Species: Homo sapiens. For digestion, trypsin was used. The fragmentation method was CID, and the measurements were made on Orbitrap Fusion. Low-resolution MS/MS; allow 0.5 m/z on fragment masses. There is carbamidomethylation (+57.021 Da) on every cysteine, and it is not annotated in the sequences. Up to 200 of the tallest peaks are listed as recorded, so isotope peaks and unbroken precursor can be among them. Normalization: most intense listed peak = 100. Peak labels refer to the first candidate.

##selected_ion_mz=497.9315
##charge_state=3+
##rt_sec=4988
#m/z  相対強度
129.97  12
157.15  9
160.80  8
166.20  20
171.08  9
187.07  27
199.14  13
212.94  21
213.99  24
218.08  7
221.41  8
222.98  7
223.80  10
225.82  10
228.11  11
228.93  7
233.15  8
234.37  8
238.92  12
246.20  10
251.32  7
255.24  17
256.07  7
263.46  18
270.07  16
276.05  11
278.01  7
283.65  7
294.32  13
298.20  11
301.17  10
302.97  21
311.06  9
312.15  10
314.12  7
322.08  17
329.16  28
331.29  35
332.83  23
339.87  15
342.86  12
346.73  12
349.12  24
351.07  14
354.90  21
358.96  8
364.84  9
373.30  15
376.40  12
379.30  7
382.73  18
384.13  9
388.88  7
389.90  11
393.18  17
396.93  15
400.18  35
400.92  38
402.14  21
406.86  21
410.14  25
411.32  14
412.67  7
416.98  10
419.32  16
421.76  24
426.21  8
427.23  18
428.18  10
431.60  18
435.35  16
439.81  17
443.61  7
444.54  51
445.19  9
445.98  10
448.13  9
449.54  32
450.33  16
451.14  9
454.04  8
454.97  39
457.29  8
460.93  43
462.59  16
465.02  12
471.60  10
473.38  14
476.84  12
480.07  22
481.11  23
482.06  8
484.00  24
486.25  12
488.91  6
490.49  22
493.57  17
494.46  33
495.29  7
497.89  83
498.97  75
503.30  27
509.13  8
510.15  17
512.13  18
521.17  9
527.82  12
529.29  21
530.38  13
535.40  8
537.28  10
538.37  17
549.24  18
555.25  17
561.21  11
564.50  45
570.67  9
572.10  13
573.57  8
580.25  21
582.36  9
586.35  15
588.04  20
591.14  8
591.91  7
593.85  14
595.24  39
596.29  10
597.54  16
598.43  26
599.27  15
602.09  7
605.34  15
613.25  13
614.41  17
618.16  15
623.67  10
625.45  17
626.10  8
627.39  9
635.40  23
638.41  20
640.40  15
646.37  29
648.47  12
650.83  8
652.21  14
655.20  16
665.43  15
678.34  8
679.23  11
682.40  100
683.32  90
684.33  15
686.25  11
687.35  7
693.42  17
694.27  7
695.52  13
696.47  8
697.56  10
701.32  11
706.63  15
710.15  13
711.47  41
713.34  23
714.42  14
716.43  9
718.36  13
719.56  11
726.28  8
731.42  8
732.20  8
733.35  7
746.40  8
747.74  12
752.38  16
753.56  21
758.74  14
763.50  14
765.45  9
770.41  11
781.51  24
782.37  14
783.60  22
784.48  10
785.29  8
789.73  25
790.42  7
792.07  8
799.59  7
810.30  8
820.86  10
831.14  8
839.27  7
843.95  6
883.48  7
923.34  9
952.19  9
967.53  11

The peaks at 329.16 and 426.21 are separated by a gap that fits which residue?
That is a gap of 97.05, so it matches proline (P) (residue mass 97.05).

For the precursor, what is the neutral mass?
1490.773 Da, i.e. (m/z − 1.00728) × 3.

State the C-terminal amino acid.
The residue is arginine (R).

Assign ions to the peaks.
y3 331.29
y4 494.46
y5 595.24
y6 682.40
y7 781.51
y11^2 582.36
b2 228.11
b3 329.16
b4 426.21
b6 598.43
b7 711.47
b9^2 449.54
y4 M+1 495.29
y5 M+1 596.29
y7 M+1 782.37

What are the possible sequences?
{"QVTPGDIVSTYGVR": 0.98}

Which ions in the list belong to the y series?
y3, y4, y5, y6, y7 and y11.

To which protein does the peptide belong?
Bromodomain-containing protein 7 (BRD7, Q9NPI1), residues 599 to 612.

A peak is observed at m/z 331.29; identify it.
The ion y3 accounts for m/z 331.29: the last 3 residues (GVR), charge 1+.

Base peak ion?
The ion observed at m/z 682.40 is y6. It represents the last 6 residues (STYGVR), charge 1+.